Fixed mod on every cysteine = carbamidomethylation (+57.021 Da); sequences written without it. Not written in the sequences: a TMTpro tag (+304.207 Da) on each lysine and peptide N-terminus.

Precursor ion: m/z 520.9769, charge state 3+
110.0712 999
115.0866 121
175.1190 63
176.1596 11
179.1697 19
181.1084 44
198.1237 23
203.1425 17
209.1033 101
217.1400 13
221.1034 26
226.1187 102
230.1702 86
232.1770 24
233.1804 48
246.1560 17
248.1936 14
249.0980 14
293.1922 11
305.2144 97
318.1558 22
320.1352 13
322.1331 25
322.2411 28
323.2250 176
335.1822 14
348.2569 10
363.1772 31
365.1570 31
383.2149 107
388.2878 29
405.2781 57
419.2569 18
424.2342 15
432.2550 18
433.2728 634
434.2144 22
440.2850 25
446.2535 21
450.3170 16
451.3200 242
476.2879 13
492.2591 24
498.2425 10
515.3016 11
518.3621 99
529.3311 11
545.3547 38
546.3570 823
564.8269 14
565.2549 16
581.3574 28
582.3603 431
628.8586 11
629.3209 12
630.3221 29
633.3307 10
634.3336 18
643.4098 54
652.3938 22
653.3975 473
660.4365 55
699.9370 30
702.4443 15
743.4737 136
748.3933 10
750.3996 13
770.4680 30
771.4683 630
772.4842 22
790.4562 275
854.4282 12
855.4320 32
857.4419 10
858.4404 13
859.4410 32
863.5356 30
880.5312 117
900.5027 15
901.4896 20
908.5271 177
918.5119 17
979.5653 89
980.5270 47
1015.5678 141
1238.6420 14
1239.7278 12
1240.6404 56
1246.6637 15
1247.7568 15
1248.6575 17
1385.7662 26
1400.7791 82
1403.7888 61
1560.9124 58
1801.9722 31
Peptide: QLPQHAMK
Match confidence: 0.99
Chemical formula: C57[13C]14H119N15[15N]4O17S | Calculated mass: 1559.9103 Da | Mass error: -0.9 ppm | Explained intensity: 75% | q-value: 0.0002 | Observed mass: 1559.909 Da
Fragment matches: 451.32 y1 +K | 582.36 y2 +M | 653.40 y3 +A | 790.46 y4 +H | 918.51 y5 +Q | 1015.57 y6 +P | 564.83 y7^2 +L | 433.27 b1 +Q | 546.36 b2 +L | 643.41 b3 +P | 771.47 b4 +Q | 908.53 b5 +H | 979.57 b6 +A | 901.49 y5-17 | 529.33 b2-17 | 446.25 b5-17^2 | 405.28 a1 | 518.36 a2 | 743.47 a4 | 880.53 a5 | 515.30 precursor-17^3 | 1560.91 precursor | 181.11 internal-HA-28 | 198.12 internal-PQ-28 | 209.10 internal-HA | 226.12 internal-PQ | 363.18 internal-PQH | 434.21 internal-PQHA | 565.25 internal-PQHAM | 110.07 imm H | 305.21 whole tag

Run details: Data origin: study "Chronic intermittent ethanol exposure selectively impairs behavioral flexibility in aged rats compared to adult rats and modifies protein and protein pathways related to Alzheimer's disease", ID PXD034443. Organism: Rattus norvegicus. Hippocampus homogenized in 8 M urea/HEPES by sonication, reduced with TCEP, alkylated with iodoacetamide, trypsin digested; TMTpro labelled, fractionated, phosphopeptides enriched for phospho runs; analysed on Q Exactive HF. Sample details: material: hippocampus; time: aged (70 weeks old at start); tmt mix: ethanol gavage and water gavage rats; fraction: 10. The protease used was trypsin. Spectra were acquired on Q Exactive HF.